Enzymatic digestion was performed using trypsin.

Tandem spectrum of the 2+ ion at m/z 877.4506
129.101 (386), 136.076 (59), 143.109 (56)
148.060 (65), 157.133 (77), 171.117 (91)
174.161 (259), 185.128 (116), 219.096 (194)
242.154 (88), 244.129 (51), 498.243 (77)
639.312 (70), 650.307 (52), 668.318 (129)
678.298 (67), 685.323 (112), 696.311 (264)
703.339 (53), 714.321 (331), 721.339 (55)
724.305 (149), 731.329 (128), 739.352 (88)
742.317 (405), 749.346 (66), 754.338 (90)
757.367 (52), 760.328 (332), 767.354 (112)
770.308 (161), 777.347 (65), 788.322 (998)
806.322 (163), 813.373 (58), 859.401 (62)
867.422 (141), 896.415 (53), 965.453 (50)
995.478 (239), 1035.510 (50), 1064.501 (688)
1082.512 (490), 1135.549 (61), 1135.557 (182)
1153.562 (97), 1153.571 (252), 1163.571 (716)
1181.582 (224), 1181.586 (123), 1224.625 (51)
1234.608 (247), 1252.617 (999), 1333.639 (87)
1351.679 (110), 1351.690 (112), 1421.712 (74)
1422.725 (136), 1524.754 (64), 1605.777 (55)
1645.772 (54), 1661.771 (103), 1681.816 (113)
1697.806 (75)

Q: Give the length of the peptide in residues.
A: The peptide is 17 residues long.

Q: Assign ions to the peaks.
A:
ion	m/z
y1 +E	148.060
y2 +A	219.096
b6	639.312
b7 +D	754.338
b8 +L	867.422
b9 +Q	995.478
b9++	498.243
b10 +S	1082.512
b11 +V	1181.582
b12 +A	1252.617
b13 +V	1351.690
b14 +A	1422.725
b10-H2O	1064.501
b11-H2O	1163.571
b12-H2O	1234.608
a12	1224.625
int. AI-CO	157.133
int. AI	185.128

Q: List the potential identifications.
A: VSISHDDLQSVAVAIAE
Estimated confidence: near certain, 99%
Close rivals: none close

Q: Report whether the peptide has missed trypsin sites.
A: Count: 0.

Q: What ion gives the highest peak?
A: m/z: 1252.617 | Ion: b12 | Description: the first 12 residues (VSISHDDLQSVA), charge 1+

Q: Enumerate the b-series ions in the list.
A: b6, b7, b8, b9, b10, b11, b12, b13 and b14.

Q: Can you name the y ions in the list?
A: y1 and y2.